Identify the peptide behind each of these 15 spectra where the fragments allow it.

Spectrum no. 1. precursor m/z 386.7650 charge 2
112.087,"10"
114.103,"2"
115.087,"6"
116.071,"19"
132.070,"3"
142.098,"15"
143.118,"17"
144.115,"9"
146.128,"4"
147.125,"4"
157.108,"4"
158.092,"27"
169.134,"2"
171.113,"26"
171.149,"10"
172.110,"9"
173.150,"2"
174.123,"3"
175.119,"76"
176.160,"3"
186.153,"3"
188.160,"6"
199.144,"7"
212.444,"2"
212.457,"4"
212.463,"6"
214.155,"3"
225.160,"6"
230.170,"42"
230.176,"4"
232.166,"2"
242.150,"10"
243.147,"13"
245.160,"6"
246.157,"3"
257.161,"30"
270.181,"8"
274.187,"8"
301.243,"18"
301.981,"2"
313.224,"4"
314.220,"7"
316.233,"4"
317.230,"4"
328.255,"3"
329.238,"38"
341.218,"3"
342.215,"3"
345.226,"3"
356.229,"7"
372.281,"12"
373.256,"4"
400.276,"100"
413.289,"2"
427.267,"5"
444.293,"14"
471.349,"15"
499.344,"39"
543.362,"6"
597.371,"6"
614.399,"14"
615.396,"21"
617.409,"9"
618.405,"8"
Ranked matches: no reliable match

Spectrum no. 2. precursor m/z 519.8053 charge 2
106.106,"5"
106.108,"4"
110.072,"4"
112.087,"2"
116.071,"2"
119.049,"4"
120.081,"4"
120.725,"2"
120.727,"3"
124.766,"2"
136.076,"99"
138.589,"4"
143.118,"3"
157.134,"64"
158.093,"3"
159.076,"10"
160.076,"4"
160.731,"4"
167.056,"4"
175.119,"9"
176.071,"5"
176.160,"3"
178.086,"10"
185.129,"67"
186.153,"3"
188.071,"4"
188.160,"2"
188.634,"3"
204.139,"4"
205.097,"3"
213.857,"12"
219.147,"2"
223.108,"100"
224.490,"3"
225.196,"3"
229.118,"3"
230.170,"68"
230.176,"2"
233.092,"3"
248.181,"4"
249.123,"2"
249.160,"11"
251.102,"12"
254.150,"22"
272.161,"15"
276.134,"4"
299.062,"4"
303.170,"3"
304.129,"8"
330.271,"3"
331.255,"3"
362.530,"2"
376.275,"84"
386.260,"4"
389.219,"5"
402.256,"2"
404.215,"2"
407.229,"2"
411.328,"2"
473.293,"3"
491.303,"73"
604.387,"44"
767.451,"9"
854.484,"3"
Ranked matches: unassigned

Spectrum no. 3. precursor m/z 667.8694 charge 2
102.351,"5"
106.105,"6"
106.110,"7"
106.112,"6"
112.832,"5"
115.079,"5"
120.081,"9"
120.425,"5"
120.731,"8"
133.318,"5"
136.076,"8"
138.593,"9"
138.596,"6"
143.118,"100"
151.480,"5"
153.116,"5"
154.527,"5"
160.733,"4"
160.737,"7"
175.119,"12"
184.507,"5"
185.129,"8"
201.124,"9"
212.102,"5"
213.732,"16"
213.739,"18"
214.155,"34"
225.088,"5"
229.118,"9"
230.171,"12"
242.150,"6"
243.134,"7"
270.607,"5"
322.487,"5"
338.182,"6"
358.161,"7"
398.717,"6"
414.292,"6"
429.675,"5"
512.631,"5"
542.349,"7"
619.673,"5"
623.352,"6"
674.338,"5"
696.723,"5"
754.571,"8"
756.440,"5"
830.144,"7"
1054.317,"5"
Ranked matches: no peptide assigned

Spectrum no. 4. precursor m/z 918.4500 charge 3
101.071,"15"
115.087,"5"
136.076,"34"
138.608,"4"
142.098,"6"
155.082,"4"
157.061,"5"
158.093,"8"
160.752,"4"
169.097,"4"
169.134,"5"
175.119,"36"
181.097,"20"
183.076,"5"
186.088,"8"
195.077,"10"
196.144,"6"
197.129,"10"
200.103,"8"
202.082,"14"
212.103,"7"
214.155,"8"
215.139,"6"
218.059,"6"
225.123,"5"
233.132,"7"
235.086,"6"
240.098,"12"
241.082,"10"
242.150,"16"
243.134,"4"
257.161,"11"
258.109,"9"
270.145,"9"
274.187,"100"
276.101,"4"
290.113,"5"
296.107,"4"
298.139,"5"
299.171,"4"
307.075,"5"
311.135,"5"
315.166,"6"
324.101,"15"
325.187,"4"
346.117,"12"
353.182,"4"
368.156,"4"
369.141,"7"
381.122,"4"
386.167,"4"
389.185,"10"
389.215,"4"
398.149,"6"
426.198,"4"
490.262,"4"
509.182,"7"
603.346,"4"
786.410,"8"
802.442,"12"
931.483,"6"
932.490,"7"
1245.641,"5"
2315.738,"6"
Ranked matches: no peptide assigned

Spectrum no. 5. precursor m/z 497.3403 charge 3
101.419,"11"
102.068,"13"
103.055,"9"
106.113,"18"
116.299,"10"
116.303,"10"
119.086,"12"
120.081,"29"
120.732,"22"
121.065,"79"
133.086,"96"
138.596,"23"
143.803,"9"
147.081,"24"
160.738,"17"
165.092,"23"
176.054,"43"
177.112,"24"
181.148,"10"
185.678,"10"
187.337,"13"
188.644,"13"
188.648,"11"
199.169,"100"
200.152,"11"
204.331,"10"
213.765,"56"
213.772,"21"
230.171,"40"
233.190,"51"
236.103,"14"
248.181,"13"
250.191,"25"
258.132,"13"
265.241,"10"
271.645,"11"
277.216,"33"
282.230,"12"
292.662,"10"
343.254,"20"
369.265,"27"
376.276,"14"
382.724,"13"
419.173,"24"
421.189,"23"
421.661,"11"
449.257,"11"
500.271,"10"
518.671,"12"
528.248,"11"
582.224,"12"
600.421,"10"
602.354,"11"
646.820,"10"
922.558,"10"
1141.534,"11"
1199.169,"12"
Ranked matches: unknown

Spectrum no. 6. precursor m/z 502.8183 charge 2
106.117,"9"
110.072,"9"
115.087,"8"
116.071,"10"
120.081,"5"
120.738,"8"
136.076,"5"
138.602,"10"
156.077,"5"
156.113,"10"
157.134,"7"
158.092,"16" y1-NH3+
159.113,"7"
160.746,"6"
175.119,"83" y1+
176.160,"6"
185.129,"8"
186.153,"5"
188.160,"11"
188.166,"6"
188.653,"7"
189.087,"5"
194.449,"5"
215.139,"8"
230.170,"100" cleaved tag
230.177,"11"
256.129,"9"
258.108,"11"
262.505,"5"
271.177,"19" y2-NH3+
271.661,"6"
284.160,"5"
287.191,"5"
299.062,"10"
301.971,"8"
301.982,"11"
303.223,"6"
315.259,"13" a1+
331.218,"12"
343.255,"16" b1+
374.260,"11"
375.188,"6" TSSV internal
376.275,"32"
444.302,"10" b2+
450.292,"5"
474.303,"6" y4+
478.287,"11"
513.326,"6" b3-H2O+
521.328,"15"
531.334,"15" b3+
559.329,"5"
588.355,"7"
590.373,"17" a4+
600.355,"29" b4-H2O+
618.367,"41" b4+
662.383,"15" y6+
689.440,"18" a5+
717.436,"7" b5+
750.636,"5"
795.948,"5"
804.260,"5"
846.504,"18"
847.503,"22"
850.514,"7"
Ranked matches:
1. (tmt)-LTSSVIR: 0.80

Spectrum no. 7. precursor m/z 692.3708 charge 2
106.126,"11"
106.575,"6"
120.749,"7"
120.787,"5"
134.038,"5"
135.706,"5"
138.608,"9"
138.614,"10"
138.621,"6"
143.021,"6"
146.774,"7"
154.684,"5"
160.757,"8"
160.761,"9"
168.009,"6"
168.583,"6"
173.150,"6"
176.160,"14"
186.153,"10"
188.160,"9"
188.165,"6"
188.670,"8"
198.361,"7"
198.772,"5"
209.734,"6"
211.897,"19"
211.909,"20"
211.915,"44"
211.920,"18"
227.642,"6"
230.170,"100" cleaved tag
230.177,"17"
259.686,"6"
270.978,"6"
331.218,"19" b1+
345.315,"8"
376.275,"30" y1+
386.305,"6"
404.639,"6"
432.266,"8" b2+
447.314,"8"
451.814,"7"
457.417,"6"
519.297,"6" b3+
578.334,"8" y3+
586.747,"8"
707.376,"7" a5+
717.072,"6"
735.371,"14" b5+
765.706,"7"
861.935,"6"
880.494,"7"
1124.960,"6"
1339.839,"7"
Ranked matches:
1. (tmt)-TTSSEASDK(tmt): 0.80

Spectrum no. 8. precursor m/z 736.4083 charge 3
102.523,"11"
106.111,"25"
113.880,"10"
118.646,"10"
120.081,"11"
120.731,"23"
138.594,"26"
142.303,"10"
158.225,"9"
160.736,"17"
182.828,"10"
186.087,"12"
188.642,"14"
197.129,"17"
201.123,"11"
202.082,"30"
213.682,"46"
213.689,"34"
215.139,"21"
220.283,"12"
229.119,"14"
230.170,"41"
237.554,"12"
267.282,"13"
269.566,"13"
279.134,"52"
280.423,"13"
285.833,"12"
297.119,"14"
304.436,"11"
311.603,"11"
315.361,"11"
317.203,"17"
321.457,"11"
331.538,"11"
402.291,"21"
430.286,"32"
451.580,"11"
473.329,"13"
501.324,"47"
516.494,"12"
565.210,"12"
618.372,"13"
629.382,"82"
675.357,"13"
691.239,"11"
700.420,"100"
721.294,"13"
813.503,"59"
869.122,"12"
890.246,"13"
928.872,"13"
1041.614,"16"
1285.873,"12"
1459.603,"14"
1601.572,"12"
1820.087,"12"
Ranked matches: none found

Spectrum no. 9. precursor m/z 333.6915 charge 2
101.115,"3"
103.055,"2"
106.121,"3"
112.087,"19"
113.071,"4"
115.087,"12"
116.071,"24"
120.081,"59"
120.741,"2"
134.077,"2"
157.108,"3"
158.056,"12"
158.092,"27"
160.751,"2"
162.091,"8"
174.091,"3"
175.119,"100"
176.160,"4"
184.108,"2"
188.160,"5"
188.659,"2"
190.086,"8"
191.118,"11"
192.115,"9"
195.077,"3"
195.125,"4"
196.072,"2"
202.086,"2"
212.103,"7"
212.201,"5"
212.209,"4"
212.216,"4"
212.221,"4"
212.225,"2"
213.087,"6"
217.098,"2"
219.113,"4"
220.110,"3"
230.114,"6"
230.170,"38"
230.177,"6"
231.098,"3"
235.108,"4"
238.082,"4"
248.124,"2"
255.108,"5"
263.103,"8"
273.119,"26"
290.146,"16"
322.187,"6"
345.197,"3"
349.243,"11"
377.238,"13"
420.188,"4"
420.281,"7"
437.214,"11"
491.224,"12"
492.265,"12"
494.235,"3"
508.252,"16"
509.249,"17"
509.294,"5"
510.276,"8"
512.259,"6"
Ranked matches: no peptide assigned

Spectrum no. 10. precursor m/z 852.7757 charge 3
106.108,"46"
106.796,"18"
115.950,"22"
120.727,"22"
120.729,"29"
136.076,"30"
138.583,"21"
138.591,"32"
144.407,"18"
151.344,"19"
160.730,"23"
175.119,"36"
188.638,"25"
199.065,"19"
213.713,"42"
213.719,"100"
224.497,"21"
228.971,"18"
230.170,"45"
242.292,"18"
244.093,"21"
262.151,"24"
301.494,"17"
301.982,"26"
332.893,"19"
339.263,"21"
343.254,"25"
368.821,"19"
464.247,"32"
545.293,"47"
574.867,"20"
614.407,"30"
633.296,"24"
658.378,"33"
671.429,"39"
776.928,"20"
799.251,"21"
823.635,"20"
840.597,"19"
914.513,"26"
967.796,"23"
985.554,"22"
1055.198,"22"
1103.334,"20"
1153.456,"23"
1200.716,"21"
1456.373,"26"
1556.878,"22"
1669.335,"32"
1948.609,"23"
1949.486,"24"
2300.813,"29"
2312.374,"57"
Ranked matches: not identified

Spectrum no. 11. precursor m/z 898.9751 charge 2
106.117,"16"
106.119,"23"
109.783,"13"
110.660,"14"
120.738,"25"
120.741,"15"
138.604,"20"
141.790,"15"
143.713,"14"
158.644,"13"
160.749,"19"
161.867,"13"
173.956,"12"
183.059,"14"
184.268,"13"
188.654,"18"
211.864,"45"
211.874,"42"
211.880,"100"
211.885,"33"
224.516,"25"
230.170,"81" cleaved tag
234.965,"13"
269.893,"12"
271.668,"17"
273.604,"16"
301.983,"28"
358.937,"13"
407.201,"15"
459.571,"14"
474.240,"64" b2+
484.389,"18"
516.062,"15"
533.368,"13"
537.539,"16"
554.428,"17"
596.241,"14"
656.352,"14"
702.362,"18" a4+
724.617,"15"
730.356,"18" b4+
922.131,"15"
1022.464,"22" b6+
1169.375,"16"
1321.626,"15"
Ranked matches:
1. (tmt)-EDQQEYAQVTK(tmt): 0.30

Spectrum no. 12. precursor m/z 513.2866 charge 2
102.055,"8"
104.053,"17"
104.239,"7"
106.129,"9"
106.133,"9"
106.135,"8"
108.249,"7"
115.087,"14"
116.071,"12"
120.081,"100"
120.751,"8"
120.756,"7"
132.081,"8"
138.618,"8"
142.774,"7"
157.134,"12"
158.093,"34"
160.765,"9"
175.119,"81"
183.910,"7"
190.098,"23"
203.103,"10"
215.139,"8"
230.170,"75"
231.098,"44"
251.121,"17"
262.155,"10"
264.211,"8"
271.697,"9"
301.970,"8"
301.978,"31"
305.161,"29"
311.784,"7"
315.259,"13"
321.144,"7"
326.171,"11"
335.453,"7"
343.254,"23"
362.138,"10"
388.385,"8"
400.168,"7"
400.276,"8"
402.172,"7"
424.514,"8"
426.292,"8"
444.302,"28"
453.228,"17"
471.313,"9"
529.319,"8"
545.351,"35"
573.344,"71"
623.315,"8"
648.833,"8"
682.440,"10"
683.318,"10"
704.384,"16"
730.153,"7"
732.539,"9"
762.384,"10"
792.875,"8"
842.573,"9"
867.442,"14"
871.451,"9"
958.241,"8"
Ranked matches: no confident match

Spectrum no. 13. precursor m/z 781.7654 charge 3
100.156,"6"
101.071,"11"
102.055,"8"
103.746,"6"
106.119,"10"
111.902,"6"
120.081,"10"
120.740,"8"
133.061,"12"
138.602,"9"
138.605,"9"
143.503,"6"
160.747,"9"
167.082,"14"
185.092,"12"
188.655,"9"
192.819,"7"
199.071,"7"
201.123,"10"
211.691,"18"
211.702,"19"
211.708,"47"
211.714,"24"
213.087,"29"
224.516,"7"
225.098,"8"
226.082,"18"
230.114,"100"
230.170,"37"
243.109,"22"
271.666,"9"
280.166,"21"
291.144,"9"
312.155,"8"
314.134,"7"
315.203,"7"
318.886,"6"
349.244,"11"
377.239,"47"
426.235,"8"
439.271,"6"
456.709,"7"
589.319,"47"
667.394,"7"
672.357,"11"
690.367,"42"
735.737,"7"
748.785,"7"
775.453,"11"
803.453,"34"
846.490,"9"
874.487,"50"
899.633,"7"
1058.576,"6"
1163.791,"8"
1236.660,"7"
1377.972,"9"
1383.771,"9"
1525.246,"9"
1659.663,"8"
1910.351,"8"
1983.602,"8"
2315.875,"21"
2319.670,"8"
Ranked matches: no reliable match

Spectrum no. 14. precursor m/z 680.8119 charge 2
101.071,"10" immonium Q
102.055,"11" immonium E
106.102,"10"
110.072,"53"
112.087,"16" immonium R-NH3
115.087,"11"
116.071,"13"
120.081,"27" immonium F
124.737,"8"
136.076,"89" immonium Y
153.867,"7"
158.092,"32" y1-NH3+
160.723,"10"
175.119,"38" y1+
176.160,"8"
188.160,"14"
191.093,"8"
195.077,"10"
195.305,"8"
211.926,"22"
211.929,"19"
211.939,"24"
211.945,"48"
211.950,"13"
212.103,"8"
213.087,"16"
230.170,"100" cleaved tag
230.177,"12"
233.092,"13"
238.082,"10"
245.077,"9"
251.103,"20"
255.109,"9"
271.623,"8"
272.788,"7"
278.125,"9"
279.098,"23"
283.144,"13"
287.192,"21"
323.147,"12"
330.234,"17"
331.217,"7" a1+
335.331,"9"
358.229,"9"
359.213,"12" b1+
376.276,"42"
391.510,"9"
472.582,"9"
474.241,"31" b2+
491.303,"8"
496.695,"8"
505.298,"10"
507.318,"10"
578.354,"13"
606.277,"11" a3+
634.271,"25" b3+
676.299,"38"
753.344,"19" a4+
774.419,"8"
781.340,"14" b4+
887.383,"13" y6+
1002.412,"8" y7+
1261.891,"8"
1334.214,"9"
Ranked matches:
1. (tmt)-EDC(cam)FYQNR: 0.70

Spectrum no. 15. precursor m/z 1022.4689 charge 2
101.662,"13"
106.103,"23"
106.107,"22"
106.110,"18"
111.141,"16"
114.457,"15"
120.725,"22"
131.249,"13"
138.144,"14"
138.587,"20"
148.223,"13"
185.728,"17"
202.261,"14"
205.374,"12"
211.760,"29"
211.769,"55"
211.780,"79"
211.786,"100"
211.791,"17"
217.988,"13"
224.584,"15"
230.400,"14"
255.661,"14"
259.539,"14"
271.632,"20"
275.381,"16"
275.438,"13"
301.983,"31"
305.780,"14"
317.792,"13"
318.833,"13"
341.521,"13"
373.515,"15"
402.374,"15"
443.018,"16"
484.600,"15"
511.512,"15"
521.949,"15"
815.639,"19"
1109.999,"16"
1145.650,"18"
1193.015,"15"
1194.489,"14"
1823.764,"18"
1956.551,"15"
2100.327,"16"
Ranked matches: unassigned

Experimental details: Sample organism: Drosophila melanogaster. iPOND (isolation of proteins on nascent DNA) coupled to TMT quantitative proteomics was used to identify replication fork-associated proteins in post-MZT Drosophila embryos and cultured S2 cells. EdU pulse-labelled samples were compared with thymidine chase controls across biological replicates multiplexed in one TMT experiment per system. Peptides were produced with trypsin as the protease. Fragment ions were generated by HCD.